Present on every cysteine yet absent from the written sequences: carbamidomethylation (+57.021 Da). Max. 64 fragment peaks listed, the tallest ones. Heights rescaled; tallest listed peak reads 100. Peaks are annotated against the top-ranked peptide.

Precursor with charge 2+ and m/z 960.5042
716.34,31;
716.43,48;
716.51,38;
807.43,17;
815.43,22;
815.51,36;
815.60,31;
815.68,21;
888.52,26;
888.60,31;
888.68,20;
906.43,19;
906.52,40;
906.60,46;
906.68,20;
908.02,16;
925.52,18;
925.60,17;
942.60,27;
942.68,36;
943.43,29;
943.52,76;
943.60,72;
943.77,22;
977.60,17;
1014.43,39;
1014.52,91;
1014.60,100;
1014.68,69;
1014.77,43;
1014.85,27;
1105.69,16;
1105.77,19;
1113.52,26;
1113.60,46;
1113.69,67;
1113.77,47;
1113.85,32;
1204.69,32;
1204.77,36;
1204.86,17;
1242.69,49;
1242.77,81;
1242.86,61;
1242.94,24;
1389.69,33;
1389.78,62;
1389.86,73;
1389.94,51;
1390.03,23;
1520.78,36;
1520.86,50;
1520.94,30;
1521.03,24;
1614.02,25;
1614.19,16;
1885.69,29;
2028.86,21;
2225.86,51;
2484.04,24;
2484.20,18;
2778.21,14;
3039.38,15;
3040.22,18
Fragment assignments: 716.43 is y6, 815.51 is y7, 943.52 is y8, 1014.60 is y9, 1113.69 is y10, 1242.77 is y11, 1389.86 is y12, 1520.86 is y13, 807.43 is b7, 906.60 is b8, 977.60 is b9, 1105.77 is b10, 1204.77 is b11, 925.52 is y8-H2O, 888.60 is b8-H2O
Sequence: KGTIMFEVAQVNEQVAR
How sure: 0.99
Theoretical neutral mass: 1918.9935 Da | Precursor error: +0.2 ppm | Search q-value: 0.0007 | Protein: Large ribosomal subunit protein uL16 (rplP, Q6MSN2) | Stretches of unproven order: K1-I4, N12-R17

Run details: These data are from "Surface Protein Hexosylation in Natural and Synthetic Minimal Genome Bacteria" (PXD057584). The study covers Mycoplasmoides genitalium G37 and Mycoplasma mycoides subsp. capri str. GM12. The sample: strain: JCVI-Syn3A; material: membrane-enriched cell fraction; genotype: synthetic minimal genome; medium: SP4 medium with 3 mg/mL maltose; time: stationary phase; extract: trypsin/Lys-C digest, C18 cleanup. Proteolysis: trypsin. Run on LTQ Orbitrap Velos Pro. Fragment tolerance: 0.5 m/z.